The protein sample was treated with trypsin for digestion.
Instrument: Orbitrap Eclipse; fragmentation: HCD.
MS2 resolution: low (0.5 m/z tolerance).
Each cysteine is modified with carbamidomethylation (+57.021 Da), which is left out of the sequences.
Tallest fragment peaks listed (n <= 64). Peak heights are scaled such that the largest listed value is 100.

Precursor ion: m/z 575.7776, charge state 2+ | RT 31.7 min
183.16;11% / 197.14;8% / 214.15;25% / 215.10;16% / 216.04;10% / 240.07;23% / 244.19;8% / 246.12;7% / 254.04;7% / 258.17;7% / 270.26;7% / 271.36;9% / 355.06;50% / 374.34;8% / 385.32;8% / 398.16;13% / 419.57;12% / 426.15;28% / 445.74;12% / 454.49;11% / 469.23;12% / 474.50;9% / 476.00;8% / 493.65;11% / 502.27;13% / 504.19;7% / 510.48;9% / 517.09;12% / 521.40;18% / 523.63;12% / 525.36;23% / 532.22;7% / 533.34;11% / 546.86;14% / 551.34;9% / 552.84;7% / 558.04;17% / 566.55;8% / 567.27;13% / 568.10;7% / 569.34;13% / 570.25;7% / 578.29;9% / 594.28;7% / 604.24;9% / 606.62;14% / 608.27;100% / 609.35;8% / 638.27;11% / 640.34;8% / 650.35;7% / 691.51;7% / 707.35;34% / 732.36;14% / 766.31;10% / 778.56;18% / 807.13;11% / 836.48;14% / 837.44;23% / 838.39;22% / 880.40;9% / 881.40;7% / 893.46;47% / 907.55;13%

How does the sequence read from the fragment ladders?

The precursor ion at m/z 575.7776 carries charge 2+, so its neutral mass is 1149.541 Da.

Stepping through the y ions from the C-terminus, beginning from water plus a proton (19.018):
y2 246.12: +227.10 = maybe A + R, or K/Q + V, or L/I + N; order not shown
y3 374.34: +128.22 = K/Q
y4 521.40: +147.06 = F
y5 608.27: +86.87 = S
y6 707.35: +99.08 = V
y7 778.56: +71.21 = A
y8 893.46: +114.90 = D
Last y ion to whole peptide (MH+): 257.09 = maybe A + W, or C(+57.02) + P, or E + K/Q, or R + T; order not shown

These steps get as far as <gap 257.09>DAVSF(K/Q)<gap 227.10>, leaving the gaps open.

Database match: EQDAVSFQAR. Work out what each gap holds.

EQ accounts for the 257.09 gap (calc. 257.101).
AR accounts for the 227.10 gap (calc. 227.138).
The whole peptide comes to 1149.541 Da, against 1149.541 measured.

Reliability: 0.99
Explained peaks: 240.07 [b2-H2O], 246.12 [y2], 258.17 [b2], 355.06 [b3-H2O], 374.34 [y3], 426.15 [b4-H2O], 504.19 [y4-NH3], 521.40 [y4], 608.27 [y5], 609.35 [y5+i], 707.35 [y6], 778.56 [y7], 893.46 [y8]